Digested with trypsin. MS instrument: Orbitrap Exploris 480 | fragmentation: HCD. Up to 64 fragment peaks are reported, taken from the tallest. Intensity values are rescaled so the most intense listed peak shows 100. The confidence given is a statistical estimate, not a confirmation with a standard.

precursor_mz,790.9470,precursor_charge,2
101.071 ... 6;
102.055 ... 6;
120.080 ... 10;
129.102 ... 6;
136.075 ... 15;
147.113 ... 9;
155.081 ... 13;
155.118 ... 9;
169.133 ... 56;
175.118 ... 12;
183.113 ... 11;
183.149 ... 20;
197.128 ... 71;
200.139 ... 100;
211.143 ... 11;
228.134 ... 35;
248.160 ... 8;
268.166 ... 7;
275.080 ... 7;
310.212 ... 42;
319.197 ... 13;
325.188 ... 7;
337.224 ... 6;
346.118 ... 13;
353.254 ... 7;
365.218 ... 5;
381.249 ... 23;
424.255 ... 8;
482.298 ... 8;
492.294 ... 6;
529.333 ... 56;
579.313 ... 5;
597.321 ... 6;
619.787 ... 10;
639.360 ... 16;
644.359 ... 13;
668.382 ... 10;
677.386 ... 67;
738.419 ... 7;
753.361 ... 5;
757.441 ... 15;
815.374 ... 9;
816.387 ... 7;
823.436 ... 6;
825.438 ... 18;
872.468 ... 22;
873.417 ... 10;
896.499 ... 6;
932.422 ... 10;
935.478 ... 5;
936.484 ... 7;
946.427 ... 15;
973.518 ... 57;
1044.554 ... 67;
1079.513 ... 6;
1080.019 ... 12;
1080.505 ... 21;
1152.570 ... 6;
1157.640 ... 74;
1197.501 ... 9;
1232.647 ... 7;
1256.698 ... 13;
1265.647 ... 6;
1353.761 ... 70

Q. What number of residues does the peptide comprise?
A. The peptide has 15 residues.

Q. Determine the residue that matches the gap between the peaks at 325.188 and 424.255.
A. Gap: 99.067 | Match: valine (V) | Residue mass: 99.068

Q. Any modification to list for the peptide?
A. No reportable modification.

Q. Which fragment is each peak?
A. y1 +K (147.113); y2 +T (248.160); y3 +A (319.197); y5 +PI (529.333); y6 +D (644.359); y7 +I (757.441); y8 +D (872.468); y9 +T (973.518); y10 +A (1044.554); y11 +L (1157.640); y12 +V (1256.698); y13 +P (1353.761); y13 2+ (677.386); b2 +NI (228.134); b3 +P (325.188); b4 +V (424.255); y1-H2O (129.102); y13-H2O 2+ (668.382); a2 (200.139); int. PV-CO (169.133); int. IP-CO (183.149); int. PV (197.128); int. IP (211.143); int. IPV (310.212); int. PVLA (381.249); int. PVLAT (482.298); int. PVLATD (597.321)

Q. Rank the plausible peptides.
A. NIPVLATDIDPIATK
Estimated probability: 99%

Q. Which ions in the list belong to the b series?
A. b2, b3 and b4.

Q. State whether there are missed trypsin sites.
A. No missed sites.